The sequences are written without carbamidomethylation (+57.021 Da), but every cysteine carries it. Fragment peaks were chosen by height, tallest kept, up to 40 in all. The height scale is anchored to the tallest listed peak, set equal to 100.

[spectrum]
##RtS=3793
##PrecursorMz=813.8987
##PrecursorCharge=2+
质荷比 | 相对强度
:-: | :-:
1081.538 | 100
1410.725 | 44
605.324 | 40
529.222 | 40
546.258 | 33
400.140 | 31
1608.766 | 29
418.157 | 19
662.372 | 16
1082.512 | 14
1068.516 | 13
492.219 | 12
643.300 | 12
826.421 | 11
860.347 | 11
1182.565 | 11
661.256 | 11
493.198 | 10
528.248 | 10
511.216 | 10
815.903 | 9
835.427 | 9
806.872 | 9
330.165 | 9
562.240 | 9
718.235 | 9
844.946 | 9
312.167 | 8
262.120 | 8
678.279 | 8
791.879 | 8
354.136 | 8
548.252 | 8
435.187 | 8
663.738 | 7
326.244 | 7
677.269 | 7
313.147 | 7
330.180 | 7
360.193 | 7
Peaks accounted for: 360.193 = y3 +NAR; 1081.538 = y9; 605.324 = y10++ +K; 1410.725 = y12 +NS; 418.157 = b4; 546.258 = b5 +K; 643.300 = b6 +P; 400.140 = b4-H2O; 528.248 = b5-H2O; 529.222 = b5-NH3; 262.120 = internal FN; 312.167 = internal NSK-H2O; 330.180 = internal NSK
Leading candidate: TDNSKPNYSIFNAR
Assignment confidence: fair, 65%
Other possibilities: another sequence or form (speculative, 35%)
Measured neutral mass: 1625.783 Da

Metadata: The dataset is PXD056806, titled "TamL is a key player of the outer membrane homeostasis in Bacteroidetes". This one is from Flavobacterium johnsoniae. The study asks what the TamA-like lipoprotein TamL does in the Bacteroidota Flavobacterium johnsoniae, using an IPTG-controlled TamL depletion strain. Cells were grown with IPTG (TamL expressed) or without it (TamL depleted), and outer membrane fractions and outer membrane vesicles were compared by label-free proteomics, with lipidomics and pull-downs as further analyses. Proteolysis was carried out with trypsin. Note that the instrument was timsTOF Pro.